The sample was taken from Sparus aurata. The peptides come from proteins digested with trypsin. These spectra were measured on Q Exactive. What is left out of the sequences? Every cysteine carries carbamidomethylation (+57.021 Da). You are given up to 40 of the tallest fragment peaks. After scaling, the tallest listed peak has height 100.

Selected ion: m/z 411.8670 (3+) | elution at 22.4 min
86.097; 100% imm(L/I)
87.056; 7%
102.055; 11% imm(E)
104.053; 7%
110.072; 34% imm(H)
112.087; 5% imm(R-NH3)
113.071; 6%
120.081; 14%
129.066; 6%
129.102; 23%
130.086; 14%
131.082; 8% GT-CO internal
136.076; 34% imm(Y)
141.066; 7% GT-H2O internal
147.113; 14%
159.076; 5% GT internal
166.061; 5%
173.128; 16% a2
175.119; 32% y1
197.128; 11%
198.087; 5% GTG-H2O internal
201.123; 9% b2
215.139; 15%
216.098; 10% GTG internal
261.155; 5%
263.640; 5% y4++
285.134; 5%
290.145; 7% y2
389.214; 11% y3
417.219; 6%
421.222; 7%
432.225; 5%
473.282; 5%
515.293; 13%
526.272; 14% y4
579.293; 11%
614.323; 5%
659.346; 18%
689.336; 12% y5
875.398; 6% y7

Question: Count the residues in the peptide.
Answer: Number of residues: 11.

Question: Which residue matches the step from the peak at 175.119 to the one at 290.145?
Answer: The spacing comes out at 115.026. That corresponds to aspartate (D), residue mass 115.027.

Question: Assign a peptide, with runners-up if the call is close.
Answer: LSGTGEYHVDR
Conf.: 0.99

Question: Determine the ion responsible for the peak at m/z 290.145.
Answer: The ion y2 gives the peak at m/z 290.145; it corresponds to the last 2 residues (DR), charge 1+.

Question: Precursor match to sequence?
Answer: Since the calculated m/z is 411.8668, the error works out to +0.5 ppm.

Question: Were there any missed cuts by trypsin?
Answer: No.

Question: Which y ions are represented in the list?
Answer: y1, y2, y3, y4, y5 and y7.